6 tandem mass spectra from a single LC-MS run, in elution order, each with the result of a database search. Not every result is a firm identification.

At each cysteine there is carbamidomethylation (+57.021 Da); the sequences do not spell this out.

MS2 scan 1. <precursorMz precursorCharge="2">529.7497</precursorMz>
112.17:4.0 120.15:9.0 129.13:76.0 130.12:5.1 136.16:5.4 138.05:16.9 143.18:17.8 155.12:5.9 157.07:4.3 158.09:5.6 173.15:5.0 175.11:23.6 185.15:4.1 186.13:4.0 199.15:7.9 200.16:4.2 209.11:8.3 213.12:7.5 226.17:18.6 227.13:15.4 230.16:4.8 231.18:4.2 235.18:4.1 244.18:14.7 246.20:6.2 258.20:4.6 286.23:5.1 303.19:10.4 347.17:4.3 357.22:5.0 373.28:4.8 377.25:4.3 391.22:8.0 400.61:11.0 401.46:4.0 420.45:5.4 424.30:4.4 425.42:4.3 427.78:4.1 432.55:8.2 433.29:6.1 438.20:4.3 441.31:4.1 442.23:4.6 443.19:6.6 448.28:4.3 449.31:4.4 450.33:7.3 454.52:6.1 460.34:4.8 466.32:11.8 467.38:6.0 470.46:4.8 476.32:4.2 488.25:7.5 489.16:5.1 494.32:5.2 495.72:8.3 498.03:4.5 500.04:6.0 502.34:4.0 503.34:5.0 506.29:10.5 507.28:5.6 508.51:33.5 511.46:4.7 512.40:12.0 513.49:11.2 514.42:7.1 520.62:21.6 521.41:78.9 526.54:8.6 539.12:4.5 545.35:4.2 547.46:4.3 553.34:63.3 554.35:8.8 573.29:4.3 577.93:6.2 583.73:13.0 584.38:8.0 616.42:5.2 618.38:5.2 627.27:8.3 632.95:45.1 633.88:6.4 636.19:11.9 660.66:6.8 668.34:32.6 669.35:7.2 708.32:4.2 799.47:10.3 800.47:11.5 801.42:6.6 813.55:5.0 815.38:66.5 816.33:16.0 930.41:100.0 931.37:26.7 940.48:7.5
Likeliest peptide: KDFN[Deamidated]SYGAR
P(correct): 99%
Could also be: none
Molecular formula: C46H67N13O16
Monoisotopic mass: 1057.4829 Da
Error: +1.9 ppm
Fragment ions: y1 at 175.11, y2 at 246.20, y3 at 303.19, y4 at 466.32, y5 at 553.34, y6 at 668.34, y7 at 815.38, y8 at 930.41, b2 at 244.18, b3 at 391.22, b4 at 506.29, y1-NH3 at 158.09, y3-NH3 at 286.23, b2-H2O at 226.17, b3-H2O at 373.28, b4-H2O at 488.25, precursor-H2O(2+) at 520.62, imm(F) at 120.15, imm(Y) at 136.16, y5 iso1 at 554.35, y6 iso1 at 669.35, y7 iso1 at 816.33, y8 iso1 at 931.37

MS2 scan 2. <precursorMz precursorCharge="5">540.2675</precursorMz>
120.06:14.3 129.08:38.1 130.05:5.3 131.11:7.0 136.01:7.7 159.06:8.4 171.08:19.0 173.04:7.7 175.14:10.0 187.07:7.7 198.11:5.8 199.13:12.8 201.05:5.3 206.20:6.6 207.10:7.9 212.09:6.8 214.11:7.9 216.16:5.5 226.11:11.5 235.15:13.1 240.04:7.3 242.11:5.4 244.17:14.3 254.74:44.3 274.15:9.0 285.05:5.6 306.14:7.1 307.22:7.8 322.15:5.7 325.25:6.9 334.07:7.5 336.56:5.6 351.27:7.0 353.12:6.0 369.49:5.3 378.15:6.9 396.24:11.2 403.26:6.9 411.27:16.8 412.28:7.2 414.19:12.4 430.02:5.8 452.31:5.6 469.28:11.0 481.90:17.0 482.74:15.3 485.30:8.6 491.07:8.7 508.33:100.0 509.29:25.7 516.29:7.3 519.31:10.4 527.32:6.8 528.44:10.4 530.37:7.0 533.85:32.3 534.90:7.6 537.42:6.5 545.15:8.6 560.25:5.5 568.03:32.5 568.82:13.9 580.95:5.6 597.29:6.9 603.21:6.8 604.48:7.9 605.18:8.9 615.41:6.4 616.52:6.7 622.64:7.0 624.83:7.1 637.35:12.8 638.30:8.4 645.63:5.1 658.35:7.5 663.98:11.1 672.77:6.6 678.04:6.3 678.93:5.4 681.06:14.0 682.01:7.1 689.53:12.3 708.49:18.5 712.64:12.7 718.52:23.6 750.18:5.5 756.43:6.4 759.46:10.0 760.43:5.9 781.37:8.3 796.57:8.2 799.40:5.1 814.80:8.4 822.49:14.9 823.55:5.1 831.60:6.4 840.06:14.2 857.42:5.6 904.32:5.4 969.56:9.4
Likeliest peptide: PTGTGMSGSDKPNLKQEFNAEPHVR
P(correct): 99%
Could also be: none
Molecular formula: C114H181N35O39S
Monoisotopic mass: 2696.2977 Da
Error: +1.3 ppm
Fragment ions: y1 at 175.14, y2 at 274.15, y3 at 411.27, y4 at 508.33, y4(2+) at 254.74, y5 at 637.35, y6 at 708.49, y7 at 822.49, y8 at 969.56, y14(2+) at 840.06, y19(3+) at 718.52, y21(3+) at 781.37, y22(3+) at 814.80, b2 at 199.13, b5 at 414.19, b6 at 545.15, b5-H2O at 396.24, a2 at 171.08, imm(F) at 120.06, y4 iso1 at 509.29, y7 iso1 at 823.55

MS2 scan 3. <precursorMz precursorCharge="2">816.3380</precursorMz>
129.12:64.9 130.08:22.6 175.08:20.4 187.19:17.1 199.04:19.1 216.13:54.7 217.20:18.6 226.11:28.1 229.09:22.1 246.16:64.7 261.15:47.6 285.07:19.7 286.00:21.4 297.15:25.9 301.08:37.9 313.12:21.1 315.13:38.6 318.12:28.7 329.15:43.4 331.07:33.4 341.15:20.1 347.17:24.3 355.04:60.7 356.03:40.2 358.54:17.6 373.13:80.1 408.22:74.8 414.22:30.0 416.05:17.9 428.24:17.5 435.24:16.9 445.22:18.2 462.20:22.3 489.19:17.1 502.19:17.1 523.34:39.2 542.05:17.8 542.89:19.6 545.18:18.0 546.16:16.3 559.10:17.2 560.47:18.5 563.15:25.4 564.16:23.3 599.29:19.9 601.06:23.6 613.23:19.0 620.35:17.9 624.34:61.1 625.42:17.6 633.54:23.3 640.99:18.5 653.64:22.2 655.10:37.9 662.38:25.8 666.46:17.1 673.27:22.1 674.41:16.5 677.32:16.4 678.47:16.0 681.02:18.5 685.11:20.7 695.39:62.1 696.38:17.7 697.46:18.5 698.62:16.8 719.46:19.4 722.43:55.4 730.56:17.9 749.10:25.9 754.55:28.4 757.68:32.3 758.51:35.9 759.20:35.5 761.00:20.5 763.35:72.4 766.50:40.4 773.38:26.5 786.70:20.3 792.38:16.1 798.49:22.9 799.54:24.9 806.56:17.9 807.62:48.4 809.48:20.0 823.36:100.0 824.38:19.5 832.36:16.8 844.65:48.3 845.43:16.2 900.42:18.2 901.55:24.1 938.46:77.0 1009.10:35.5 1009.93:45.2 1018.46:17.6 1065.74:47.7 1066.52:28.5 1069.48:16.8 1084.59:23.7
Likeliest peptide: MNTDTMN[Deamidated]GAATDFGGK
P(correct): 98%
Could also be: none
Molecular formula: C65H102N18O27S2
Monoisotopic mass: 1630.6603 Da
Error: +0.7 ppm
Fragment ions: y3 at 261.15, y4 at 408.22, y5 at 523.34, y6 at 624.34, y7 at 695.39, y8 at 766.50, y9 at 823.36, y10 at 938.46, y11 at 1069.48, b2 at 246.16, b3 at 347.17, b4 at 462.20, b5 at 563.15, y1-H2O at 129.12, y2-NH3 at 187.19, b2-NH3 at 229.09, b3-H2O at 329.15, b4-NH3 at 445.22, b5-H2O at 545.18, b7-NH3 at 792.38, b6-NH3 or y7-H2O at 677.32, precursor-H2O(2+) at 807.62, y6 iso1 at 625.42, y7 iso1 at 696.38, y9 iso1 at 824.38

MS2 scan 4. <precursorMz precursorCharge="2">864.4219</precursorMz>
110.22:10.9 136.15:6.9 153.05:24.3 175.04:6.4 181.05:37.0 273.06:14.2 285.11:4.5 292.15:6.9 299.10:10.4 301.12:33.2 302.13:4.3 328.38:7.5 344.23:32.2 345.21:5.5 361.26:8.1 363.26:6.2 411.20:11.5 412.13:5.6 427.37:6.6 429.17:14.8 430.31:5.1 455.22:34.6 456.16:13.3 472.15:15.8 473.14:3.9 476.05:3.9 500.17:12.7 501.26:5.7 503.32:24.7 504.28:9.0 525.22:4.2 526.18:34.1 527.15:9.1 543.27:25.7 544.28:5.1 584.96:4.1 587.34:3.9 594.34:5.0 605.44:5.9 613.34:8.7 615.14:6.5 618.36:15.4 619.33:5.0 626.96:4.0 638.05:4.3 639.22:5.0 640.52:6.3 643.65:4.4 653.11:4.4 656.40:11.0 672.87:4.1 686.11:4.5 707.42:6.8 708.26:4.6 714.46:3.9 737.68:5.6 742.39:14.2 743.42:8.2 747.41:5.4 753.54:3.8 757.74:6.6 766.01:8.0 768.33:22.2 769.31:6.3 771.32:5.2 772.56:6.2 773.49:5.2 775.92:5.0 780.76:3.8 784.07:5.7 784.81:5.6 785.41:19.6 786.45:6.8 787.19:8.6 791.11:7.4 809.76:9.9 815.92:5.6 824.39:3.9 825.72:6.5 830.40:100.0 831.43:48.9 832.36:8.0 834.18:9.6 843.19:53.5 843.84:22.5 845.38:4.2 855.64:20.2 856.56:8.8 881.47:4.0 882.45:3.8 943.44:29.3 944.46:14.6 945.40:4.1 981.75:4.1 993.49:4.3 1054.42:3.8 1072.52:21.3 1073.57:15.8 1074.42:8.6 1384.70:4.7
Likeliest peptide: [Carbamyl]-HYQALEIPDDNTLR
P(correct): 90%
Could also be: none
Molecular formula: C74H114N22O26
Monoisotopic mass: 1726.8275 Da
Error: +1.0 ppm
Fragment ions: y1 at 175.04, y4 at 503.32, y5 at 618.36, y7 at 830.40, y8 at 943.44, y9 at 1072.52, y12 at 1384.70, b1 at 181.05, b2 at 344.23, b3 at 472.15, b4 at 543.27, b5 at 656.40, b6 at 785.41, b10(2+) at 613.34, b3-NH3 at 455.22, b4-H2O at 525.22, b4-NH3 at 526.18, b5-NH3 at 639.22, b6-NH3 at 768.33, b7-NH3 at 881.47, a1 at 153.05, precursor-H2O(2+) at 855.64, imm(H) at 110.22, imm(Y) at 136.15, b3-NH3 iso1 at 456.16, b3 iso1 at 473.14, y4 iso1 at 504.28, b4-NH3 iso1 at 527.15, b4 iso1 at 544.28, y5 iso1 at 619.33, b6-NH3 iso1 at 769.31, b6 iso1 at 786.45, y7 iso1 at 831.43, y8 iso1 at 944.46, y9 iso1 at 1073.57

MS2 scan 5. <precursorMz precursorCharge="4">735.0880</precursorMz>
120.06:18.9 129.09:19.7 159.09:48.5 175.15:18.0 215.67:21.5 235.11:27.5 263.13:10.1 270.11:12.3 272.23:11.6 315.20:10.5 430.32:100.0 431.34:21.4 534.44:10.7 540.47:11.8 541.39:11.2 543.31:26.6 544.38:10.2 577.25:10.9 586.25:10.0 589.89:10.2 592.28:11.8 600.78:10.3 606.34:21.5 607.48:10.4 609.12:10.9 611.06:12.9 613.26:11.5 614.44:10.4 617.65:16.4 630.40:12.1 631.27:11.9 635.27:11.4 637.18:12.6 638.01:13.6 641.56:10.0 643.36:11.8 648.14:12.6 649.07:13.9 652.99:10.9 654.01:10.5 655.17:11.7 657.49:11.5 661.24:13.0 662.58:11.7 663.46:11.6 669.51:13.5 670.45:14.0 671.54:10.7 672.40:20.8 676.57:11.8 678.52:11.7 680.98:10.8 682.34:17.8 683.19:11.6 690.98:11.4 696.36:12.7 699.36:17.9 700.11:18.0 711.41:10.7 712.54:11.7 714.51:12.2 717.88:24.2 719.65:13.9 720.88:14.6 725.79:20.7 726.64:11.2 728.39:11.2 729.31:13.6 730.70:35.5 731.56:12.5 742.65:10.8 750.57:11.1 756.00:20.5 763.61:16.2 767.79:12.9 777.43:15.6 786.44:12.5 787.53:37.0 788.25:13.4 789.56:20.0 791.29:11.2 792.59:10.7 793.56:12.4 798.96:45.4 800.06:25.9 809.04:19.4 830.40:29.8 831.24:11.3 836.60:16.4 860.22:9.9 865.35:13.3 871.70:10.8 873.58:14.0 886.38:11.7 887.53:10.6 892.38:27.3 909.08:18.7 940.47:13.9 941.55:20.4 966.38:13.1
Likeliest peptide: DFWKAEDIDAFHRM[Oxidation]EQDNELPSAR picked at isotope +1
P(correct): 99%
Could also be: none
Molecular formula: C127H186N36O43S
Monoisotopic mass: 2935.3195 Da
Fragment ions: y1 at 175.15, y4 at 430.32, y5 at 543.31, y6 at 672.40, y7 at 786.44, y14(2+) at 873.58, y15(2+) at 909.08, y20(3+) at 787.53, b2 at 263.13, b4 at 577.25, b6 at 777.43, b7 at 892.38, b19(3+) at 798.96, y3-H2O at 315.20, a2 at 235.11, precursor-H2O(4+) at 730.70, imm(F) at 120.06, imm(W) at 159.09, y4 iso1 at 431.34, y5 iso1 at 544.38

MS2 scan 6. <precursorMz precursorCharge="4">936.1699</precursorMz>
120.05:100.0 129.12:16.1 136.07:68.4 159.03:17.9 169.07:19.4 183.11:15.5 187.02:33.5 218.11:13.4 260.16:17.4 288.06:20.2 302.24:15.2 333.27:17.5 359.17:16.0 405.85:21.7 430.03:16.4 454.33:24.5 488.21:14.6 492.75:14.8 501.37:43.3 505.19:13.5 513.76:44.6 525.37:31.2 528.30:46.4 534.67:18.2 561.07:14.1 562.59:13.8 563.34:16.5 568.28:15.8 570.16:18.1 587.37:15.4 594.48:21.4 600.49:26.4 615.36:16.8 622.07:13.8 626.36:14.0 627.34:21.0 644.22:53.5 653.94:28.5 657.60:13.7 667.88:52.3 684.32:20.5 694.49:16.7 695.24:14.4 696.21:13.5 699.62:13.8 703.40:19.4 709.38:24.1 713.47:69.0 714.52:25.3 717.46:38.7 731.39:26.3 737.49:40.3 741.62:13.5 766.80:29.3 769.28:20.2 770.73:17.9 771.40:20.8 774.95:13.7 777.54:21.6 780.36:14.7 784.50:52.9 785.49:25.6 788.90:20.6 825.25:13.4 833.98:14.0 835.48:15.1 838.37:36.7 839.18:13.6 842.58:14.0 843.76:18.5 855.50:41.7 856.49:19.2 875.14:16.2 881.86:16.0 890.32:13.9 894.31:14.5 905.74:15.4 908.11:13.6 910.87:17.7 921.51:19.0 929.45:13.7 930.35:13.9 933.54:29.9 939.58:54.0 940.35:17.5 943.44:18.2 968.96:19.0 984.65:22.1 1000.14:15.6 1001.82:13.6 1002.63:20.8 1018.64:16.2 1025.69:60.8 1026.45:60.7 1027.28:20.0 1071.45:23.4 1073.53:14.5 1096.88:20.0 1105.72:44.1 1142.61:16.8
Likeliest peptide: no reliable match

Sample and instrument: Organisms in this study: Rhizobium sp. Leaf68 and Sphingomonas sp. Leaf257. The digest was prepared with trypsin. Acquisition details: instrument Orbitrap Fusion, fragmentation HCD. Expect fragment mass errors of up to 0.5 m/z.